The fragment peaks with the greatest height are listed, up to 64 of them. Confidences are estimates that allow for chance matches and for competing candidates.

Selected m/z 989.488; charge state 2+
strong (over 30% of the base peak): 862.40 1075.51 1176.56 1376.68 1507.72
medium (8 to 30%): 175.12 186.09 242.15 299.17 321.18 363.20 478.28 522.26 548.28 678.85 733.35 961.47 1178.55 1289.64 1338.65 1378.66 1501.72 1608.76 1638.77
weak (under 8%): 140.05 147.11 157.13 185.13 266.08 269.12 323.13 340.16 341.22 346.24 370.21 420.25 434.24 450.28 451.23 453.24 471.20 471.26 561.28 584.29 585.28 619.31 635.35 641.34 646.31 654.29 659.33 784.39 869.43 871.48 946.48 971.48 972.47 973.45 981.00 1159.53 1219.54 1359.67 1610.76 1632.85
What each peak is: {"175.12": "y1 +R", "363.20": "y3 +ST", "434.24": "y4 +A", "548.28": "y5 +N", "619.31": "y6 +A", "733.35": "y7 +N", "862.40": "y8 +E", "961.47": "y9 +V", "1075.51": "y10 +N", "1176.56": "y11 +T", "1289.64": "y12 +I", "1376.68": "y13 +S", "1507.72": "y14 +M", "1608.76": "y15 +T", "185.13": "b2 +IA", "299.17": "b3 +N", "370.21": "b4 +A", "471.26": "b5 +T", "1359.67": "b13", "1159.53": "y11-NH3", "453.24": "b5-H2O", "584.29": "b6-H2O", "585.28": "b6-NH3", "784.39": "b8-H2O", "157.13": "a2", "186.09": "int. AN"}
Leading candidate: IANATMSITNVENANASTR (near certain)
Elemental formula: C79H136N26O31S
Monoisotopic mass: 1976.9586 Da
Cleavages seen: 16 of 18
Protein match: Band 7 domain-containing protein (NEMVEDRAFT_v1g164373, A7RZ15)
Residues: 125-143
Precursor neutral mass: 1976.961 Da
Stretches of unproven order: I1-A2, S17-T18

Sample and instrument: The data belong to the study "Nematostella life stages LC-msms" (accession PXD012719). The sample was taken from Nematostella vectensis. Proteolysis was carried out with trypsin. The peptides were measured on Q Exactive. Note that fragments of known charge are reported as if singly charged.